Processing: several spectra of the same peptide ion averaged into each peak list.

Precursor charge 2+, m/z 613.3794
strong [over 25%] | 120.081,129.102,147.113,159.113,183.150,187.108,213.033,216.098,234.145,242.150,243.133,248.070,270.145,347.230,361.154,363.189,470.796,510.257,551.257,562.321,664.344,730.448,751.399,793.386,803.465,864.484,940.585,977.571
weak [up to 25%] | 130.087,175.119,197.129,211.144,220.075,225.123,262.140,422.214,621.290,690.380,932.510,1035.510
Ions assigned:
m/z 147.113: y1 +K
m/z 347.230: y3 +SL
m/z 730.448: y8
m/z 940.585: y10 +PI
m/z 470.796: y10(2+)
m/z 187.108: b2 +SV
m/z 129.102: y1-H2O
m/z 130.087: y1-NH3
m/z 159.113: a2
m/z 242.150: internal-AAV
Match: SVVPIAAAAVSLK
Conf.: highly likely
Backbone bonds with an ion: 5 of 12

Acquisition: This one is from Escherichia coli. For these spectra the fragmentation method was HCD.